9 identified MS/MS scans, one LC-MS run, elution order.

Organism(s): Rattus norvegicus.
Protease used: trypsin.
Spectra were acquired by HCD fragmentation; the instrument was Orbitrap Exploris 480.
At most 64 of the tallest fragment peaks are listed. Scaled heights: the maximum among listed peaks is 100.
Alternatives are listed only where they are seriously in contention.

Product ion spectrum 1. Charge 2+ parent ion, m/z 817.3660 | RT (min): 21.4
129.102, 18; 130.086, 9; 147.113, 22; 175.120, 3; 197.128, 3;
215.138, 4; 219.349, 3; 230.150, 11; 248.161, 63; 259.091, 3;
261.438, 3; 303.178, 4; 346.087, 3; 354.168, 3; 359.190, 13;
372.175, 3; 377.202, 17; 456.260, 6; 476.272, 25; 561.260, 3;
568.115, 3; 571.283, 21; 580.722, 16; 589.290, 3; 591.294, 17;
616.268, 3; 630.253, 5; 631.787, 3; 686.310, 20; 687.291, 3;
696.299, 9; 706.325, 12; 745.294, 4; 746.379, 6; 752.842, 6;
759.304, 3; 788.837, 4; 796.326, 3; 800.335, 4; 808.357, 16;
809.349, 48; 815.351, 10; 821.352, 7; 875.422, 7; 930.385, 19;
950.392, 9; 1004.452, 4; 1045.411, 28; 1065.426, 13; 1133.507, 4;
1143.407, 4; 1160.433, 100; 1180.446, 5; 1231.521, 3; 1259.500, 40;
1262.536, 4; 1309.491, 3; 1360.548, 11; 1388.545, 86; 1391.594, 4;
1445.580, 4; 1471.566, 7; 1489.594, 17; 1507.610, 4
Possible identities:
1. ELEEEEEGKEEQR [0.90]
Marked peaks: y1 = 175.120; a2 = 215.138; y2 = 303.178; b3-H2O = 354.168; b3 = 372.175; y4 = 561.260; b5 = 630.253; y10^2+ = 631.787; y11-H2O^2+ = 687.291; y11^2+ = 696.299; y6 = 746.379; y12^2+ = 752.842; b6 = 759.304; prec-H2O^2+ = 808.357; y7 = 875.422; y8 = 1004.452; y9 = 1133.507; y10 = 1262.536; y11 = 1391.594
Further peaks fit a co-eluting peptide: RVAEDDEDDDVETK, 2+, precursor 818.36. Ions: y1 = 147.113; y2 = 248.161; y3 = 377.202; b4 = 456.260; y4 = 476.272; b5 = 571.283; y5 = 591.294; b6 = 686.310; y6 = 706.325; b7 = 815.351; y7 = 821.352; b8 = 930.385; y8 = 950.392; b9 = 1045.411; y9 = 1065.426; b10 = 1160.433; y10 = 1180.446; b11 = 1259.500; y11 = 1309.491; b12 = 1388.545; b13 = 1489.594

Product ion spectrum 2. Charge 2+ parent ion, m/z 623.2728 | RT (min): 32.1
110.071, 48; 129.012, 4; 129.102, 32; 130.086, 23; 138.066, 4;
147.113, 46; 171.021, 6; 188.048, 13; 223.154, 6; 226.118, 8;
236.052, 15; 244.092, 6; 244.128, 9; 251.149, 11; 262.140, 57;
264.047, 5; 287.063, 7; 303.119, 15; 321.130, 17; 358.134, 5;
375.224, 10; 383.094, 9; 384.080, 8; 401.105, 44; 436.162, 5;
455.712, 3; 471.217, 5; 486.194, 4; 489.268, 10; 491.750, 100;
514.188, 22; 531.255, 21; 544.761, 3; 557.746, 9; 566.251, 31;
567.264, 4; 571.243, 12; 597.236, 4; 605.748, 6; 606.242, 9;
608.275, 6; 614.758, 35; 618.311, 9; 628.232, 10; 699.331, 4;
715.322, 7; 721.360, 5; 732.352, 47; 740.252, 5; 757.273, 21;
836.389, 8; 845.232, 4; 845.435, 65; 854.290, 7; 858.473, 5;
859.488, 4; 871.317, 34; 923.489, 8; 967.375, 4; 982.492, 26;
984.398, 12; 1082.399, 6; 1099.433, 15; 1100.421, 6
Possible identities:
1. NC[Methylthio]HLNENIDK [0.99]
Marked peaks: imm. H = 110.071; y1-H2O = 129.102; y1-NH3 = 130.086; y1 = 147.113; int(HL-CO) = 223.154; a2 = 236.052; int(NE) = 244.092; y2-H2O = 244.128; int(HL) = 251.149; y2 = 262.140; b2 = 264.047; int(C[Methylthio]H) = 287.063; int(NEN) = 358.134; y3 = 375.224; b3-H2O = 383.094; b3-NH3 = 384.080; b3 = 401.105; b7^2+ = 436.162; int(LNEN) = 471.217; a4 = 486.194; y4 = 489.268; y8^2+ = 491.750; b4 = 514.188; y9^2+ = 566.251; prec-NH3^2+ = 614.758; y5 = 618.311; b5 = 628.232; y6-NH3 = 715.322; y6 = 732.352; b6-NH3 = 740.252; b6 = 757.273; y7 = 845.435; b7-NH3 = 854.290; b7 = 871.317; b8-NH3 = 967.375; y8 = 982.492; b8 = 984.398; b9-NH3 = 1082.399; b9 = 1099.433

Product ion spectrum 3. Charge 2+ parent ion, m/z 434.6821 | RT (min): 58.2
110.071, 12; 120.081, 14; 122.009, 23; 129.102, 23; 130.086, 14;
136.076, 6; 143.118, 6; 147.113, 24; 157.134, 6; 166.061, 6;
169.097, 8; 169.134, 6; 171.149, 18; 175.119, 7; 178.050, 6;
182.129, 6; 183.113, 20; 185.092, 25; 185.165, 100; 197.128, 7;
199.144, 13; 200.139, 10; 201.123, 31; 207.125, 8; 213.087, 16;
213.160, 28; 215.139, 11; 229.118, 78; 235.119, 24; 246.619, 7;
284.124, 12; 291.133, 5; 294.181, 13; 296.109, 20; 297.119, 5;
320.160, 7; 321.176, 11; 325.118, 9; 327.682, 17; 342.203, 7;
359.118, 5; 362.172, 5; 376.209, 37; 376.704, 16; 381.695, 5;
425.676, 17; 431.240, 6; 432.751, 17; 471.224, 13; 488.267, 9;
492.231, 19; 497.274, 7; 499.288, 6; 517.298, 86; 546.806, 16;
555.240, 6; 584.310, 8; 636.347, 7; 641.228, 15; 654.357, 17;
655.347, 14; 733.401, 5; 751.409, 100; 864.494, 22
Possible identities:
1. QVC[Methylthio]PVC[Methylthio]K [0.90]
Marked peaks: y1-H2O = 129.102; y1-NH3 = 130.086; y1 = 147.113; a2 = 200.139; y4^2+ = 246.619; y2 = 296.109; b3-H2O = 359.118; prec-H2O^2+ = 425.676; y4 = 492.231; b5-H2O = 555.240; y5 = 641.228
Further peaks fit a co-eluting peptide: LVVELPHPVSSK, 3+, precursor 435.59. Ions: b2 = 213.160; y3 = 321.176; y5 = 517.298; y6 = 654.357; y7 = 751.409; y8 = 864.494

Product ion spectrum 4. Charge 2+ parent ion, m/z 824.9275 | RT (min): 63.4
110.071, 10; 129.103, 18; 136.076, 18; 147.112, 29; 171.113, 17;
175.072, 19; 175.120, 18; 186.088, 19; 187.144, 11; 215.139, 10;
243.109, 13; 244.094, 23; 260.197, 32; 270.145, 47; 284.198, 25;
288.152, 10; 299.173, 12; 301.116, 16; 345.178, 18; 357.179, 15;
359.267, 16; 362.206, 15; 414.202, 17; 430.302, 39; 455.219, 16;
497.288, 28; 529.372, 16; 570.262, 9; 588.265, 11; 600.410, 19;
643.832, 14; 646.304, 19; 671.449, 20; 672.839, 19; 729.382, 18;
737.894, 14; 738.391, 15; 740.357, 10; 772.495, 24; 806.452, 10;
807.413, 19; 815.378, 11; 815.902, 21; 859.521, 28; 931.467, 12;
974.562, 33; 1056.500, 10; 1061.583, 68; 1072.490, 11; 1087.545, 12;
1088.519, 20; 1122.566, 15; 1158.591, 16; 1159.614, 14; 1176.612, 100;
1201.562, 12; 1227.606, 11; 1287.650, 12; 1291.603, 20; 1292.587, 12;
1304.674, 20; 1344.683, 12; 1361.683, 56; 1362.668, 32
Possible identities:
1. SSLGQDSDSTAAVAVLK [0.99]
Marked peaks: y1-H2O = 129.103; y1 = 147.112; int(LG) = 171.113; b2 = 175.072; int(GQ) = 186.088; int(QD) = 244.094; y2 = 260.197; b3-H2O = 270.145; int(AVL) = 284.198; b3 = 288.152; int(LGQ) = 299.173; int(GQD) = 301.116; b4 = 345.178; y3 = 359.267; int(LGQD) = 414.202; y4 = 430.302; y5 = 529.372; b6 = 588.265; y6 = 600.410; y13-H2O^2+ = 643.832; y7 = 671.449; y14-NH3^2+ = 672.839; y15-NH3^2+ = 729.382; y15^2+ = 737.894; y15^2+ isotope = 738.391; y8 = 772.495; y9 = 859.521; y10 = 974.562; y11 = 1061.583; y12-H2O = 1158.591; y12 = 1176.612; y13-NH3 = 1287.650; y13 = 1304.674; y14-NH3 = 1344.683; y14 = 1361.683

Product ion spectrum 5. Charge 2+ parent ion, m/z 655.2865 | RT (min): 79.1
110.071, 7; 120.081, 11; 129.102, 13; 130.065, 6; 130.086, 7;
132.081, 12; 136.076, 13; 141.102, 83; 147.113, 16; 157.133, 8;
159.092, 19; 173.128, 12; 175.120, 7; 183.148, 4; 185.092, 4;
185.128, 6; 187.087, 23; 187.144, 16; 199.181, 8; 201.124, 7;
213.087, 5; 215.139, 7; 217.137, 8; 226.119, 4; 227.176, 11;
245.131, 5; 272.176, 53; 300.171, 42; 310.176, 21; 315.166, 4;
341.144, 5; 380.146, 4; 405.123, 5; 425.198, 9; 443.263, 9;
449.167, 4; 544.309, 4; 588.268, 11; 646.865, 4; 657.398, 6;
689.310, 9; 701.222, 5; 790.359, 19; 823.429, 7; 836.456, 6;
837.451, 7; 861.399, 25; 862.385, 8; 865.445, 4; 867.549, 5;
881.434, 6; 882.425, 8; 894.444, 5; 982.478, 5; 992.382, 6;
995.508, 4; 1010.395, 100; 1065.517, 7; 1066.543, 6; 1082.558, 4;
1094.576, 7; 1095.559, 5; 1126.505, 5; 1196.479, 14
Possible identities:
1. LWC[Methylthio]ATTYDYK [0.99]
Marked peaks: y1-H2O = 129.102; y1-NH3 = 130.086; imm. Y = 136.076; y1 = 147.113; imm. W = 159.092; a2 = 272.176; b2 = 300.171; y2 = 310.176; int(TYD) = 380.146; y3 = 425.198; b3 = 449.167; y4 = 588.268; y5 = 689.310; y6 = 790.359; y7 = 861.399; y8-H2O = 992.382; y8 = 1010.395; y9 = 1196.479

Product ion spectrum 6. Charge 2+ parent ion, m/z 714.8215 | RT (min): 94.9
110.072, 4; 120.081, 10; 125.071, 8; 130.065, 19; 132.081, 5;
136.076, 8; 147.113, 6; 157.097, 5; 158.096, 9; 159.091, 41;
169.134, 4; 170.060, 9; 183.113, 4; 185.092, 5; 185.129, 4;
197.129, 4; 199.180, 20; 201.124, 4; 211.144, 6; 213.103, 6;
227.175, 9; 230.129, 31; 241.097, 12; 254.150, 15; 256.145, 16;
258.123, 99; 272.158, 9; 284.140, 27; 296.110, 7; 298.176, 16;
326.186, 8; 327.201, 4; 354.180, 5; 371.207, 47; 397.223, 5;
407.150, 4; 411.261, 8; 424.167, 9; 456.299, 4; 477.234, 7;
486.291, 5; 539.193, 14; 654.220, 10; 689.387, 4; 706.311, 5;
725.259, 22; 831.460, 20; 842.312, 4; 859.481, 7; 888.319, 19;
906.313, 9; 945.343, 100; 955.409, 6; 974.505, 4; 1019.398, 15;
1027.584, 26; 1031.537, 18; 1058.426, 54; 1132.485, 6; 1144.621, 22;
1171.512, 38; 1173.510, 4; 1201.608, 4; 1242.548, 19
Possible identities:
1. WALLGYADDQC[Methylthio]K [0.99]
Marked peaks: imm. Y = 136.076; y1 = 147.113; imm. W = 159.091; int(AL) = 185.129; int(LL-CO) = 199.180; int(LL) = 227.175; a2 = 230.129; b2 = 258.123; y2 = 296.110; b3 = 371.207; y3 = 424.167; y4 = 539.193; y5 = 654.220; y6 = 725.259; y7 = 888.319; y8 = 945.343; y9 = 1058.426; y10 = 1171.512; y11 = 1242.548

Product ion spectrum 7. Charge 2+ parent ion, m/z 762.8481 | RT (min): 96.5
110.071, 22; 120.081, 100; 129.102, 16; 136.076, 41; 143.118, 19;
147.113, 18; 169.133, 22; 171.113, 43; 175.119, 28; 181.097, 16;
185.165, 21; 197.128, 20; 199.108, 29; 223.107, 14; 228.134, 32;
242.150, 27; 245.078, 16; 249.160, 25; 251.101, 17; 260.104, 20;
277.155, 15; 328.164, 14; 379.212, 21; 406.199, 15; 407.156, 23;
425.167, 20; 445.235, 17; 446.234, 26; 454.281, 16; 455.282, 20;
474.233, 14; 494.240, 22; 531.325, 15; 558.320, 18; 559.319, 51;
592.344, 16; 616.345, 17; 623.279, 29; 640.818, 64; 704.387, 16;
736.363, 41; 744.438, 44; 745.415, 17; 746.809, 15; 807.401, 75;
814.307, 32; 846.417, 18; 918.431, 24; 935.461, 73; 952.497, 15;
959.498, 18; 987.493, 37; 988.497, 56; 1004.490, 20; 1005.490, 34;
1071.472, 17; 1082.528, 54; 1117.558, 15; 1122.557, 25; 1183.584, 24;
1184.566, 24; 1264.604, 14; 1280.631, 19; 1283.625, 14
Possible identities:
1. EDPTFQALEDFGR [0.90]
Marked peaks: imm. F = 120.081; y1 = 175.119; b2 = 245.078; y3 = 379.212; b4-H2O = 425.167; int(PTFQ) = 474.233; y4 = 494.240; y5 = 623.279; y11^2+ = 640.818; y6 = 736.363; y7 = 807.401; y8-NH3 = 918.431; y8 = 935.461; y9 = 1082.528; y10 = 1183.584; y11 = 1280.631

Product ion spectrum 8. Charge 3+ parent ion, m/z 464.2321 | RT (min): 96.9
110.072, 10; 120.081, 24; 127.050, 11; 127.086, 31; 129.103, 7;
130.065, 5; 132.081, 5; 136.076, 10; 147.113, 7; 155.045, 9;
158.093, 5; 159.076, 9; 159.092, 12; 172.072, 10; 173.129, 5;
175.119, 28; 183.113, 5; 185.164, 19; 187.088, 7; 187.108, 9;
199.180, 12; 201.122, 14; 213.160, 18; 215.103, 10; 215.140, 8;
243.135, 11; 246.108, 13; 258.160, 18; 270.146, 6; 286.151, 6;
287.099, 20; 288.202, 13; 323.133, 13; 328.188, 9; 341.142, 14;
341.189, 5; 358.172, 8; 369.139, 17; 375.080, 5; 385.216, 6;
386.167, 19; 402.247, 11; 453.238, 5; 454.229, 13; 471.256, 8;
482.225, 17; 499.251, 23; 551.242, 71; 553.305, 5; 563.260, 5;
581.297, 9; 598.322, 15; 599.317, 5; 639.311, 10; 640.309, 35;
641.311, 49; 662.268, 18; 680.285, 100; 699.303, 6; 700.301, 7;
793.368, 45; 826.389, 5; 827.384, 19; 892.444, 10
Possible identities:
1. GNDVLVIEC[Methylthio]NLR [0.99]
Marked peaks: b2-NH3 = 155.045; y1-NH3 = 158.093; b2 = 172.072; y1 = 175.119; int(VL-CO) = 185.164; int(DV-CO) = 187.108; int(VL) = 213.160; int(DV) = 215.103; int(IE-CO) = 215.140; int(IE) = 243.135; b3 = 287.099; y2 = 288.202; int(DVL) = 328.188; a4 = 358.172; b4-NH3 = 369.139; y3-NH3 = 385.216; b4 = 386.167; y3 = 402.247; a5 = 471.256; b5-NH3 = 482.225; b5 = 499.251; y4 = 551.242; b6-NH3 = 581.297; b6 = 598.322; y5-H2O = 662.268; y5 = 680.285; y6 = 793.368; y7 = 892.444

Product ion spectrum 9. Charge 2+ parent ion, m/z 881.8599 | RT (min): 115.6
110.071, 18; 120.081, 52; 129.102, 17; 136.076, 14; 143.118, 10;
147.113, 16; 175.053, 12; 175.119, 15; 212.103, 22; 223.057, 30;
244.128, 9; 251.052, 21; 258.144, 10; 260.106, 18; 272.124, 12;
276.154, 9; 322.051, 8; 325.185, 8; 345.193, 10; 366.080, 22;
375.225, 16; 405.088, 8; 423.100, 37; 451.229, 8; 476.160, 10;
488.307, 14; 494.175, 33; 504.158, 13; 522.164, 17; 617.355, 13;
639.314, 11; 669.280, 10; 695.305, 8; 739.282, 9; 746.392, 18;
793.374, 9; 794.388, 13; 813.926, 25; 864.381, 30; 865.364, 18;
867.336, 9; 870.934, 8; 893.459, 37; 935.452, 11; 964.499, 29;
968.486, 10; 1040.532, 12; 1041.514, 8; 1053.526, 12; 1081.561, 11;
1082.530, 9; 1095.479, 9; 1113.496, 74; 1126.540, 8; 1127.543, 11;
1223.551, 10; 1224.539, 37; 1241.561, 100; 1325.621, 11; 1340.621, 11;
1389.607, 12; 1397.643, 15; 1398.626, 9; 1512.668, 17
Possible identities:
1. TC[Methylthio]DGVQC[Methylthio]AFEELVEK [0.99]
Marked peaks: imm. F = 120.081; y1-H2O = 129.102; y1 = 147.113; a2 = 223.057; b2 = 251.052; y2-H2O = 258.144; int(DGV) = 272.124; y2 = 276.154; int(C[Methylthio]DG) = 322.051; b3 = 366.080; y3 = 375.225; b4-H2O = 405.088; b4 = 423.100; y4 = 488.307; a5 = 494.175; b5-H2O = 504.158; b5 = 522.164; y5 = 617.355; y6 = 746.392; y7 = 893.459; y8 = 964.499; y9-H2O = 1095.479; y9 = 1113.496; y10-H2O = 1223.551; y10 = 1241.561; y11 = 1340.621; y12 = 1397.643; y13 = 1512.668